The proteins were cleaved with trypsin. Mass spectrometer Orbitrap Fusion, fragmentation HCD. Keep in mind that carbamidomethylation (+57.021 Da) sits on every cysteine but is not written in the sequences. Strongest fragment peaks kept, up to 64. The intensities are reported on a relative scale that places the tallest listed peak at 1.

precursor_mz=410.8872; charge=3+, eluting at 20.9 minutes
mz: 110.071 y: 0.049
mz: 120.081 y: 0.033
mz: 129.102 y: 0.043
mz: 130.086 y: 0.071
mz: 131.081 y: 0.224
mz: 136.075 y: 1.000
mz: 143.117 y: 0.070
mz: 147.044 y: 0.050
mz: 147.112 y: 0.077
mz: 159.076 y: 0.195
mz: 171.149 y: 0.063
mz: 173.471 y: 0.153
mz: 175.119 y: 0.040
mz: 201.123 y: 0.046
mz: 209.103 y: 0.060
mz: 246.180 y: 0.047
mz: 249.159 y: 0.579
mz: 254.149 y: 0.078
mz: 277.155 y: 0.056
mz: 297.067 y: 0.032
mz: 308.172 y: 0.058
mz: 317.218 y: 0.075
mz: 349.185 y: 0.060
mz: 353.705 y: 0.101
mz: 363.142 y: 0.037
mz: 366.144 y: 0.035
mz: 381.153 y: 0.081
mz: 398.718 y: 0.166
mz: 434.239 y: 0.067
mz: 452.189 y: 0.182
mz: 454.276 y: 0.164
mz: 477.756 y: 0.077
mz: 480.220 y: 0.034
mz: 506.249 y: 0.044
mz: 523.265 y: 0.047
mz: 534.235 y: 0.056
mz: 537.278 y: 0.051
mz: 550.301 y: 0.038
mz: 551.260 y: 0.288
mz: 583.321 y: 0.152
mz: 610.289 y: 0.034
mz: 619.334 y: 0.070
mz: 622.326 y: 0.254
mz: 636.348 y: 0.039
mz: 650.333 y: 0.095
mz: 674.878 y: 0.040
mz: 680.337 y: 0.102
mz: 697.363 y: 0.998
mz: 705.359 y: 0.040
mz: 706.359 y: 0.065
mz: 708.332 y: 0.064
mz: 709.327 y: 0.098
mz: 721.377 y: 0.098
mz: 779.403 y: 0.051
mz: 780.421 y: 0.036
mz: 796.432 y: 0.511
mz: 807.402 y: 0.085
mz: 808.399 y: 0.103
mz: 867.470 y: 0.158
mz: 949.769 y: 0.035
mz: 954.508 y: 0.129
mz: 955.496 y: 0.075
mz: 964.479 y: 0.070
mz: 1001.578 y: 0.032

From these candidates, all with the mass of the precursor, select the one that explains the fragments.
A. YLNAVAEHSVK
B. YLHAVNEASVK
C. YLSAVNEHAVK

C

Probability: 99%
What each peak is:
Imm-H: 110.071
y_1-H2O+: 129.102
y_1-NH3+: 130.086
SA-CO internal: 131.081
Imm-Y: 136.075
y_1+: 147.112
SA internal: 159.076
LS internal: 201.123
HA internal: 209.103
y_2+: 246.180
a_2+: 249.159
b_2+: 277.155
HAV internal: 308.172
y_3+: 317.218
y_6++: 349.185
NEH-H2O internal: 363.142
NEH internal: 381.153
y_7++: 398.718
y_8++: 434.239
NEHA internal: 452.189
y_4+: 454.276
y_9++: 477.756
VNEH internal: 480.220
y_5+: 583.321
y_6-NH3+: 680.337
y_6+: 697.363
y_7-NH3+: 779.403
y_7+: 796.432
y_8+: 867.470
y_9+: 954.508